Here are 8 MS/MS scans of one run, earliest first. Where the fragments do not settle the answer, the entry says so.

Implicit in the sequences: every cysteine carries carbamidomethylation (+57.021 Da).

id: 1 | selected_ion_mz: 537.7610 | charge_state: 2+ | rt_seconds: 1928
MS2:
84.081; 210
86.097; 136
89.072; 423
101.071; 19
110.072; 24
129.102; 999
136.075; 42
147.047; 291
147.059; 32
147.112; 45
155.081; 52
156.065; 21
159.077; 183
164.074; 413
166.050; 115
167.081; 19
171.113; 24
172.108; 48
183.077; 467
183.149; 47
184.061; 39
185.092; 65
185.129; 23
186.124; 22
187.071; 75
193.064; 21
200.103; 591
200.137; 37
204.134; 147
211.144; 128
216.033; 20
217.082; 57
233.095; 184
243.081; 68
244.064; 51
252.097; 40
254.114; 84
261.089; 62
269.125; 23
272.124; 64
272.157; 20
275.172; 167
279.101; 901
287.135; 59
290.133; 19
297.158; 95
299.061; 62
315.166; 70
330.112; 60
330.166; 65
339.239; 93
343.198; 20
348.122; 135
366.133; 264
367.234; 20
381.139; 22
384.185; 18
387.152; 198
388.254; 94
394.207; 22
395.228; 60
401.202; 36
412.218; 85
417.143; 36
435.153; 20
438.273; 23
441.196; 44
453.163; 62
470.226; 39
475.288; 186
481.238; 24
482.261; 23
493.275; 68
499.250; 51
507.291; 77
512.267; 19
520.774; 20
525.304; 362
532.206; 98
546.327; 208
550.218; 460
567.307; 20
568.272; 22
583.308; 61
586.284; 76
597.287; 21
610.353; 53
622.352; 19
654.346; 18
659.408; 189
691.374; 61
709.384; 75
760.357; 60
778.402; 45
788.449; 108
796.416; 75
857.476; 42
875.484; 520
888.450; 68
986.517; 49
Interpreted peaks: none made
Shortlist: no peptide assigned
Observed mass: 1073.507 Da
Some peaks fit a peptide that may have been co-isolated: AQSELASLAGK/2 at m/z 537.79, with 147.112 (y1) | 200.103 (b2) | 204.134 (y2) | 275.172 (y3) | 287.135 (b3) | 388.254 (y4) | 475.288 (y5) | 546.327 (y6) | 659.408 (y7) | 788.449 (y8) | 875.484 (y9)

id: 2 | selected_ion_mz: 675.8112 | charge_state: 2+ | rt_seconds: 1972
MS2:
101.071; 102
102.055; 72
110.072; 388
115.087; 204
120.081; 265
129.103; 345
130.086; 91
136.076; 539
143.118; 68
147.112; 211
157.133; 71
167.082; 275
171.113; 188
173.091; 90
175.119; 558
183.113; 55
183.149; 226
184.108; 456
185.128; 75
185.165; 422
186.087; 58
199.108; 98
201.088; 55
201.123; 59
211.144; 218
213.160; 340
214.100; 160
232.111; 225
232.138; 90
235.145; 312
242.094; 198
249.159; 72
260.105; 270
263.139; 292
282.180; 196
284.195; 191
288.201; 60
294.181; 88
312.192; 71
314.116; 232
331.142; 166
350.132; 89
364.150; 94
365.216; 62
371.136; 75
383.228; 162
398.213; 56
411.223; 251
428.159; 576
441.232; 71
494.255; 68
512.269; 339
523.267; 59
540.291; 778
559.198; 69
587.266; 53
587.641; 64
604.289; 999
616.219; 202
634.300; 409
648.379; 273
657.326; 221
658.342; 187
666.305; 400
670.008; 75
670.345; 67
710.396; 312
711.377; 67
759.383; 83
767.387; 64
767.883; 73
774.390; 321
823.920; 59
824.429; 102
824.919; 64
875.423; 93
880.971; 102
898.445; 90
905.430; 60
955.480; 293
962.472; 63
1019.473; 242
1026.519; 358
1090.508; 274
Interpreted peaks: none made
Shortlist: unidentified
Observed mass: 1349.608 Da

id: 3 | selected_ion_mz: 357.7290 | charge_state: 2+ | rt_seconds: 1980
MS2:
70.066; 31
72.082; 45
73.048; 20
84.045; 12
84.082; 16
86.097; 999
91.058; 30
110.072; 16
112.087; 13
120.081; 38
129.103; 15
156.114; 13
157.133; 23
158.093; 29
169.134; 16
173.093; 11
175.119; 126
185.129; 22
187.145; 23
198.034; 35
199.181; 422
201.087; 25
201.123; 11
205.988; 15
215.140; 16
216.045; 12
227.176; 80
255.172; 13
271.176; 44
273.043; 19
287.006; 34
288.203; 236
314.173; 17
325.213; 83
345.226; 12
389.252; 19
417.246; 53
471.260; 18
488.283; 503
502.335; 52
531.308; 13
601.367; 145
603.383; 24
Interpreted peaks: none made
Shortlist: not identified
Observed mass: 713.443 Da

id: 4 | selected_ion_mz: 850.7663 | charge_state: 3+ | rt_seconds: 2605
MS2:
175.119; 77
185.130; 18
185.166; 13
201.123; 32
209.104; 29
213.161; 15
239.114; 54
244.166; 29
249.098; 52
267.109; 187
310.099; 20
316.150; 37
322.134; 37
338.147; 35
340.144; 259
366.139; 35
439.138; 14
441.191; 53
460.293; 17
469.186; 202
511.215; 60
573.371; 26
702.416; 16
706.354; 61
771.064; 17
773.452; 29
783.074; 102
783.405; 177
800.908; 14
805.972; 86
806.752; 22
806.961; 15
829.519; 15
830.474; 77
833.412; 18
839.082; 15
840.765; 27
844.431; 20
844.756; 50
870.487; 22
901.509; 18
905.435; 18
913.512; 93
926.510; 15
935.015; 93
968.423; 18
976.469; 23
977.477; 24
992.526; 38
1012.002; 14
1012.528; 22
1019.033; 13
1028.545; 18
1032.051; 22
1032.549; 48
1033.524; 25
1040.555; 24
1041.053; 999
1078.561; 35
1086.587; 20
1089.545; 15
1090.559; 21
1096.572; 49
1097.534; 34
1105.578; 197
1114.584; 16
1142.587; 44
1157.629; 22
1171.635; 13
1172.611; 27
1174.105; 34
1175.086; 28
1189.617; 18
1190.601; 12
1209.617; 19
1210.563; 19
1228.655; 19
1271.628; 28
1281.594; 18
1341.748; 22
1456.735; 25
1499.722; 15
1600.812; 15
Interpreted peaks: 175.119 (y1) | 460.293 (y4) | 573.371 (y5) | 702.416 (y6) | 773.452 (y7) | 901.509 (y8) | 1086.587 (y10) | 1157.629 (y11) | 1228.655 (y12) | 1341.748 (y13) | 805.972 (y15 2+) | 870.487 (y16 2+) | 935.015 (y17 2+) | 992.526 (y18 2+) | 1041.053 (y19 2+) | 1105.578 (y20 2+) | 1174.105 (y21 2+) | 783.074 (y21 3+) | 1209.617 (y22 2+) | 806.752 (y22 3+) | 340.144 (b3) | 469.186 (b4) | 1032.051 (y19-H2O 2+) | 1032.549 (y19-NH3 2+) | 1096.572 (y20-H2O 2+) | 322.134 (b3-H2O) | 441.191 (a4) | 844.431 (prec-H2O 3+) | 844.756 (prec-NH3 3+) | 185.130 (int IA) | 209.104 (int AH) | 239.114 (int HE-CO) | 249.098 (int HE-H2O) | 267.109 (int HE) | 338.147 (int AHE) | 783.405 (y21 3+ iso1)
Shortlist:
  MAHEPDEELRIAAGQQAEITALR via the M+1 peak, 0.90
Monoisotopic mass: 2548.2704 Da; Share of listed intensity explained: 72%; Observed mass: 2549.277 Da (M+1 peak)

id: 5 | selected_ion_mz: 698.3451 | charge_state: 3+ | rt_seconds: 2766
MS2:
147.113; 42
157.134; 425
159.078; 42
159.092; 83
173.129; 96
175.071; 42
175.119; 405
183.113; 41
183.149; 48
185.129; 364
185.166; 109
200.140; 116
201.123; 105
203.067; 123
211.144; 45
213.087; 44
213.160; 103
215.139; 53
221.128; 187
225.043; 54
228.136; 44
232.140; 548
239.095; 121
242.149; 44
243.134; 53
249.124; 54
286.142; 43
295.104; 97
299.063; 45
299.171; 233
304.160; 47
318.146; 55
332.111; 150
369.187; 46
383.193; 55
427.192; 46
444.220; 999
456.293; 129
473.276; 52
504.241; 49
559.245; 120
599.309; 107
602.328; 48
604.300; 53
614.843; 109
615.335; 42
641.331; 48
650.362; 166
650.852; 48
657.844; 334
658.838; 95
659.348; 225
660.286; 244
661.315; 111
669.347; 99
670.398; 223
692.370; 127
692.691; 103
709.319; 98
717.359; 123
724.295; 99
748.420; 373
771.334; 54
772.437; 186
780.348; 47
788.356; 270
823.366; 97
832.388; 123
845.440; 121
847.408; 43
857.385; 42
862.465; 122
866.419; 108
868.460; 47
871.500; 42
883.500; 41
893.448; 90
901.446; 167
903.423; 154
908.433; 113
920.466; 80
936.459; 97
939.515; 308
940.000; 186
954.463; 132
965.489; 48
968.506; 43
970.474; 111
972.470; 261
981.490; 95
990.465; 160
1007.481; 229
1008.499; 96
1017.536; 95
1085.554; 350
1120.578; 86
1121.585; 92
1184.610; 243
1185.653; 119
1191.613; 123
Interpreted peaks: none made
Shortlist: none found
Observed mass: 2092.013 Da

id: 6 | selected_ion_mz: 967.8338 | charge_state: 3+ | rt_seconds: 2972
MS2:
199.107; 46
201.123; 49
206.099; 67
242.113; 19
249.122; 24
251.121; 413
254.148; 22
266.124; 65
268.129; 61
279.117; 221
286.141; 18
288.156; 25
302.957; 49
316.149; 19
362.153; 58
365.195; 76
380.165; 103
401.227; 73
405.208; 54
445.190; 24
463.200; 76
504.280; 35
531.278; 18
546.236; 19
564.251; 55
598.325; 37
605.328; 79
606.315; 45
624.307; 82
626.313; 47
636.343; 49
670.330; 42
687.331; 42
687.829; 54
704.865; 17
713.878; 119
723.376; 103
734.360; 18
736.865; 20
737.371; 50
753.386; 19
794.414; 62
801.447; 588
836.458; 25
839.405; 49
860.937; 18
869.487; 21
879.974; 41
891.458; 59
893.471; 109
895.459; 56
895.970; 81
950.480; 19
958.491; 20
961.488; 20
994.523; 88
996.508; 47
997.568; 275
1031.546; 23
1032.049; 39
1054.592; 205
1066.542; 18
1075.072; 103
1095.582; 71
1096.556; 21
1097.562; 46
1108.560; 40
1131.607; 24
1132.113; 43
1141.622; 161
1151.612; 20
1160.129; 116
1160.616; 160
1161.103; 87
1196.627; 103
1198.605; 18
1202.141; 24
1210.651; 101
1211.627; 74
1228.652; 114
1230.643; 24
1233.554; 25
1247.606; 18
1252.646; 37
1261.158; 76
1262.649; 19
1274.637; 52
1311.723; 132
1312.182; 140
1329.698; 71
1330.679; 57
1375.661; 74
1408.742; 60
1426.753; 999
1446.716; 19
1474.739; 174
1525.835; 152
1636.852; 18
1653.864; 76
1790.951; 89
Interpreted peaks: none made
Shortlist: no confident match
Observed mass: 2900.480 Da

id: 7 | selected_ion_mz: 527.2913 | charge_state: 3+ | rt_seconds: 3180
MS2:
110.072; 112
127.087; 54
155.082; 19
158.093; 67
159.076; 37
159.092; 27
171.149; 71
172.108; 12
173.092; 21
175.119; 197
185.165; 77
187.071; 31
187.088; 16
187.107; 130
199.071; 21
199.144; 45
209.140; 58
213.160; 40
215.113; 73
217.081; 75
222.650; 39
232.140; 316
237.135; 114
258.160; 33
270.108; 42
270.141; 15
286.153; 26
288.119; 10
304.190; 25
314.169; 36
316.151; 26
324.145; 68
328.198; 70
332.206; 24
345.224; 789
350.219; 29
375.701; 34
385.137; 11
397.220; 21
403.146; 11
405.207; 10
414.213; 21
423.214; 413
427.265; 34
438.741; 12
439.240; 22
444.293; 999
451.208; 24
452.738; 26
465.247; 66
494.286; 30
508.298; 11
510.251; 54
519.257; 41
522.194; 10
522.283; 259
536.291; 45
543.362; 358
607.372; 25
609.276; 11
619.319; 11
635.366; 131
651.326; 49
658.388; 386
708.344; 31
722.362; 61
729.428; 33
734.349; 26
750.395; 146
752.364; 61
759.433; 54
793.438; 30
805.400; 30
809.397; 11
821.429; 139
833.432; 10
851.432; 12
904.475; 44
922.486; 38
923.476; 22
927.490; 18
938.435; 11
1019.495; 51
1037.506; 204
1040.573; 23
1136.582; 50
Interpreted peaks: none made
Shortlist: none found
Observed mass: 1578.852 Da

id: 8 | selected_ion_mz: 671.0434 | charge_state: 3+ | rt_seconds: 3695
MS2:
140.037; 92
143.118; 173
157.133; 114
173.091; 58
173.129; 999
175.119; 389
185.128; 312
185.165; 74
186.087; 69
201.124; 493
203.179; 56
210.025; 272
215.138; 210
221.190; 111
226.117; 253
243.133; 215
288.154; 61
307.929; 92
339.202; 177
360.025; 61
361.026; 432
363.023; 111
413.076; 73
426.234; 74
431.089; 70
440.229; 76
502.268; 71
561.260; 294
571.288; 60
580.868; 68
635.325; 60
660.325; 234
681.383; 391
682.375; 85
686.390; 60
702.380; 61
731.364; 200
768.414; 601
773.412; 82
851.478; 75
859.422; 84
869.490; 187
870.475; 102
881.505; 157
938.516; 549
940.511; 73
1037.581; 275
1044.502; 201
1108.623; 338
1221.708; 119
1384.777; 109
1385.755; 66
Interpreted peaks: none made
Shortlist: no confident match
Observed mass: 2010.108 Da
Some peaks fit a peptide that may have been co-isolated: TVSPQLYIAVGISGAIQHR/3 at m/z 670.71, with 175.119 (y1) | 201.124 (b2) | 288.154 (b3) | 681.383 (y6) | 768.414 (y7) | 938.516 (y9) | 1037.581 (y10) | 1108.623 (y11) | 1221.708 (y12) | 1384.777 (y13)

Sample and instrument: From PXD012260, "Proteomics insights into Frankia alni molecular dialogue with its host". The sample derives from Frankia alni ACN14a. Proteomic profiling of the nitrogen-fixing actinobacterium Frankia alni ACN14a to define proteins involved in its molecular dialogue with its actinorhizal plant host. Sample conditions: strain: ACN14a. enzyme=trypsin. Note that the instrument was Q Exactive.